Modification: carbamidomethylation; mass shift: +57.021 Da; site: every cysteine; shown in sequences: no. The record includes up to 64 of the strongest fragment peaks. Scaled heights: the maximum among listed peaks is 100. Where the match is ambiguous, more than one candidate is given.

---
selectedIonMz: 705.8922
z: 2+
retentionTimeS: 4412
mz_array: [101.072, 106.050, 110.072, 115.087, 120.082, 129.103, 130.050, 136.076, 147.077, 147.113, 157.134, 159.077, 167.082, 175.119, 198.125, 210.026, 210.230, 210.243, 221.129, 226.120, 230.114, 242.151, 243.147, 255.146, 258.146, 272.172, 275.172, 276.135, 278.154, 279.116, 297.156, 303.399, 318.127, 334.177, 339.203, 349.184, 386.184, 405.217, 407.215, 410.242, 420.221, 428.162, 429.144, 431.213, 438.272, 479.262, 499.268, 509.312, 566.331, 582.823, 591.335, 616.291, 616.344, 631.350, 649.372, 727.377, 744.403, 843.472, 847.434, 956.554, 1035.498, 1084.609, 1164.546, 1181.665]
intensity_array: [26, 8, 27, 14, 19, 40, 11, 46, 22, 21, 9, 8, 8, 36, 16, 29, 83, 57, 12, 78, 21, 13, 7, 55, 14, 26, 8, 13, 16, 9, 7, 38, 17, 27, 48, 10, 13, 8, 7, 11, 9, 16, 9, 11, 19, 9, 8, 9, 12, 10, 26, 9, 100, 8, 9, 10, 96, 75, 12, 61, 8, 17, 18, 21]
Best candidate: ASAPQLVQPVASSR
Confidence in the match: 99%
Modified residues: none | Monoisotopic mass: 1409.7627 Da | Precursor mass error: +5.1 ppm | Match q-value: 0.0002 | Observed mass: 1409.770 Da | Residues the ladder does not order: A1-S2, P9-V10
Fragment assignments: y6 = 616.344 | y7 = 744.403 | y8 = 843.472 | y9 = 956.554 | internal PQL = 339.203 | y1 = 175.119 | y11^2 = 591.335 | imm(Q) = 101.072 | y11 = 1181.665 | b3 = 230.114 | internal PQLV = 438.272 | y10 = 1084.609 | internal VAS = 258.146 | internal PQLVQ = 566.331 | internal APQL = 410.242 | y11-NH3^2 = 582.823 | y7-NH3 = 727.377 | y3 = 349.184 | y4 = 420.221 | b7-H2O = 649.372 | b2 = 159.077 | internal APQ = 297.156

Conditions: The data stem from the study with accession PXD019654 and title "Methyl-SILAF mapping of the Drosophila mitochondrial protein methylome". Sample from Drosophila melanogaster. The proteins had been digested by trypsin. Ion dissociation was performed by HCD.